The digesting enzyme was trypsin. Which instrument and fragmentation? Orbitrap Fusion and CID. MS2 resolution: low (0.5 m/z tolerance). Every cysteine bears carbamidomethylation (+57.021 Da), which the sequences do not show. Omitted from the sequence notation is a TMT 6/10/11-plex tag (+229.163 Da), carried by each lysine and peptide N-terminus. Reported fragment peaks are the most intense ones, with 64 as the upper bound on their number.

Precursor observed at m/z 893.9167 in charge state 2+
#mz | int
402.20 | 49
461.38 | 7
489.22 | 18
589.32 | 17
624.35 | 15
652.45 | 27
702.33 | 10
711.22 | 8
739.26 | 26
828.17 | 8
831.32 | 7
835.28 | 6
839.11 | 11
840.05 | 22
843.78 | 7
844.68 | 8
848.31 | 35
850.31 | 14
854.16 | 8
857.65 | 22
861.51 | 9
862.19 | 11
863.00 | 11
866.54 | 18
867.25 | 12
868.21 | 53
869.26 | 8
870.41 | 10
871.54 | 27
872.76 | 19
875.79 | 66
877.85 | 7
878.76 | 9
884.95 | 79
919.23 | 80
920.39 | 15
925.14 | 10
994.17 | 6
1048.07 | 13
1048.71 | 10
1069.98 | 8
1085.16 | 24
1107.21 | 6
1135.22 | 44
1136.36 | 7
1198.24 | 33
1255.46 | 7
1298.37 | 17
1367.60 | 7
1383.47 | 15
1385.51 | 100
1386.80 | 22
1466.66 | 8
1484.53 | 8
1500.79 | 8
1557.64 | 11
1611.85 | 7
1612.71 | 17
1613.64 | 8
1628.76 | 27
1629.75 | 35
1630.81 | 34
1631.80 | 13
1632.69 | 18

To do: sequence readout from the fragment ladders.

Converting the precursor at m/z 893.9167 (2+) to neutral mass gives 1785.819 Da.

y ladder, starting at 19.018 for water plus a proton, read from the C-terminus:
y? 589.32: +570.30 = unidentified residues
y? 702.33: +113.01 = L/I
y? 862.19: +159.86 = C(+57.02)
y? 919.23: +57.04 = G
y? 1135.22: +215.99 = tentatively D + T, or E + S, order unknown
y? 1298.37: +163.15 = Y
y? 1385.51: +87.14 = S
The last y ion falls 401.32 short of MH+, which corresponds to tentatively A + T, or D + G, after taking off the terminal +229.16, order unknown

b ladder from the N-terminus, baseline proton = 1.007:
b2 402.20: +401.19 = tentatively A + T, or D + G, after taking off the terminal +229.16, order unknown
b3 489.22: +87.02 = S
b5 739.26: +250.04 = tentatively H + L/I, or S + Y, order unknown
b6 868.21: +128.95 = E
b7 925.14: +56.93 = G
b8 1085.16: +160.02 = C(+57.02)
b9 1198.24: +113.08 = L/I
b10 1255.46: +57.22 = G
b11 1383.47: +128.01 = Q
b12 1484.53: +101.06 = T
b? 1612.71: +128.18 = tentatively Q, or A + G, order unknown
Step from the last b ion to MH+ less water: 156.11 = R

From b 739.26, y 1135.22 and the neutral mass: 86.65 = S

From these steps alone: {401.19}SYSEGCLGQT{128.18}R. I and L are not distinguished.

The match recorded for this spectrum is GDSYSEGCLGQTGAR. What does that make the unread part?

Gap 401.19 -> [TMT6plex]-GD (401.211)
Gap 128.18 -> GA (128.059)
Peptide mass: 1785.815 Da (calculated).

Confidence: secure, 99%
Annotated peaks:
y13	1385.51
y9	919.23
parent-H2O(2+)	884.95
b6	868.21
b2	402.20
y11	1135.22
b9	1198.24
b5	739.26
b8	1085.16
b3	489.22
y12	1298.37
b14	1612.71
y6	589.32
b11	1383.47
y9 13C	920.39
b6-H2O	850.31
y8	862.19
y7	702.33
b7	925.14
a5	711.22
b12	1484.53
b14 13C	1613.64
b6 13C	869.26
y11 13C	1136.36
b10	1255.46
y13-H2O	1367.60